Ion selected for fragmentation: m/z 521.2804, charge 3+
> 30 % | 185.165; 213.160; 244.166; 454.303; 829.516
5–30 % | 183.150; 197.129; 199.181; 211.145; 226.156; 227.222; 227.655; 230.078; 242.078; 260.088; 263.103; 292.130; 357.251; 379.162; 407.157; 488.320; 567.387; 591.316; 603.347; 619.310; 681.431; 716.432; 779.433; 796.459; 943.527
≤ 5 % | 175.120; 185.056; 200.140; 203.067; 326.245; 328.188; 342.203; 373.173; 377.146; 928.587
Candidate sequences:
#1 LVDSGFFDNIPLPK	99%
Formula: C74H112N16O21
Error: +0.4 ppm
Backbone bonds with an ion: 9 of 13
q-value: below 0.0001
Neutral mass: 1560.819 Da
Residues whose order the peaks leave open: L1-V2, S4-F6, P13-K14
Identified fragments:
244.166,y2
357.251,y3
454.303,y4
227.655,y4^2
567.387,y5
681.431,y6
796.459,y7
943.527,y8
213.160,b2
328.188,b3
619.310,b6
226.156,y2-H2O
779.433,y7-NH3
185.165,a2
591.316,a6
183.150,int. IP-CO
185.056,int. DS-H2O
203.067,int. DS
211.145,int. IP
230.078,int. DN
242.078,int. DSG-H2O
260.088,int. DSG
263.103,int. FD
292.130,int. SGF
377.146,int. FDN
407.157,int. DSGF

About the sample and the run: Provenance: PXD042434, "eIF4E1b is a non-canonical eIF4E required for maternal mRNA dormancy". organism=Danio rerio. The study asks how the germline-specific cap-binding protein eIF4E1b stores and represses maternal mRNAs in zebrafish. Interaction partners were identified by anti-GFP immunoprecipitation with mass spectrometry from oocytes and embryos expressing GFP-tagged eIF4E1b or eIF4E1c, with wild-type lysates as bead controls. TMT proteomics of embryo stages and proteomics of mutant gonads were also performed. The protease used was trypsin. Acquired with HCD fragmentation.